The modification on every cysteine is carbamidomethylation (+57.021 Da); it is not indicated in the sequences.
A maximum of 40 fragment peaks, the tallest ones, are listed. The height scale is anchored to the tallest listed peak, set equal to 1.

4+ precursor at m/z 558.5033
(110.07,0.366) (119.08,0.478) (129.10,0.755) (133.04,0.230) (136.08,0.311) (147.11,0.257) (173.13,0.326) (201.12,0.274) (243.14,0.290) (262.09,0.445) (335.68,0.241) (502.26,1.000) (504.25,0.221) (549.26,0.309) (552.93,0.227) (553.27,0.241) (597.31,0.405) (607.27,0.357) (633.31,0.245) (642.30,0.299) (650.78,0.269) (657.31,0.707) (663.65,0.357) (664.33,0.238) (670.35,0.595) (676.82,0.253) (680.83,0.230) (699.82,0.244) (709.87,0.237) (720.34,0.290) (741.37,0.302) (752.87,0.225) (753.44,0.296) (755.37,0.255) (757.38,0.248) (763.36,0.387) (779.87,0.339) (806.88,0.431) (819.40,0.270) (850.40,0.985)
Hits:
1) TCGGGVSSSLRHCDSPAPSGGGK (confidence 90%)
Mods: only the fixed ones
Backbone bonds with an ion: 8 of 22
Measured neutral mass: 2229.984 Da
Stretches of unproven order: T1-C2, G3-V6, S9-D14, P16-A17, P18-G22
Assignments: 110.07 immonium H, 129.10 y1-H2O, 133.04 immonium C(cam), 147.11 y1, 243.14 y3-H2O, 262.09 b2, 335.68 y8^2, 502.26 y6, 657.31 y21^3, 670.35 y8, 757.38 y9, 763.36 y15^2, 806.88 y16^2, 850.40 y17^2

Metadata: Recorded for this sample: run type: standard. Precursor fragmentation: HCD. The sample consists of synthetic peptides.